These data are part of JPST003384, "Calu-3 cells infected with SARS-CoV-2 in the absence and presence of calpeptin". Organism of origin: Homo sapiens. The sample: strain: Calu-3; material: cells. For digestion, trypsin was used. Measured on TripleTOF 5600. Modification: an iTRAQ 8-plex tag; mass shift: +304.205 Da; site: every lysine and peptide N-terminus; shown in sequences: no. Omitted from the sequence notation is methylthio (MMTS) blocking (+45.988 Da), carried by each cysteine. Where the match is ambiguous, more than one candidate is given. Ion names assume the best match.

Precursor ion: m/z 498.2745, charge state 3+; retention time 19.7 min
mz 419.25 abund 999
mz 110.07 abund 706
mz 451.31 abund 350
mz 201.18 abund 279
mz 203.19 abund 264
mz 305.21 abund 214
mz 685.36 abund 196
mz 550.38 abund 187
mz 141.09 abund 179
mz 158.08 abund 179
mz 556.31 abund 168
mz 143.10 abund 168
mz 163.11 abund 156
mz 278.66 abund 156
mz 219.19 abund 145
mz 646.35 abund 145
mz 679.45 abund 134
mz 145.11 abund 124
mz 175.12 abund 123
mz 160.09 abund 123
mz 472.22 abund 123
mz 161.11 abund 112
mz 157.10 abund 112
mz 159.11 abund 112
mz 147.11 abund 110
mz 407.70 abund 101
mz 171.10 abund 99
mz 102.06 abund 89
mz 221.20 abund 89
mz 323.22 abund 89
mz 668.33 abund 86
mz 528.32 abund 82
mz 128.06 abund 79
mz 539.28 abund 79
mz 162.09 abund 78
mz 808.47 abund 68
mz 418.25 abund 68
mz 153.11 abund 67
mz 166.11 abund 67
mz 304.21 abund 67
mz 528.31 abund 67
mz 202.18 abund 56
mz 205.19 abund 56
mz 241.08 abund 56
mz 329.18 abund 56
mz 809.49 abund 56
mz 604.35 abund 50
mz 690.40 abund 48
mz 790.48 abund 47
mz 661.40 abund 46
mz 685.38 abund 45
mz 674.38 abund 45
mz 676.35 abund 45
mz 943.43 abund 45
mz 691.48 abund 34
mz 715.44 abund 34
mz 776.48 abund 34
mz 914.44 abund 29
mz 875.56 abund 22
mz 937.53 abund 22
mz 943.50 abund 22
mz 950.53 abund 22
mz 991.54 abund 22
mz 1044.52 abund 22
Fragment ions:
419.25	b1
110.07	H immonium
451.31	y1
685.36	b3
550.38	y2
556.31	b2
278.66	b2^2+
472.22	b5^2+
407.70	b4^2+
668.33	b3-NH3
528.32	a2
539.28	b2-NH3
808.47	y4
790.48	y4-H2O
943.43	b5
937.53	y5
Candidate peptides:
#1 NHEEEVK, probable
Molecular formula: C50[13C]14H105N17[15N]2O21
Calculated mass: 1491.8143 Da
Error: -8.4 ppm
Bond coverage: 6 of 6
Source protein: Keratin, type I cytoskeletal 18 (KRT18, P05783)
Residues: 216-222
Observed mass: 1491.802 Da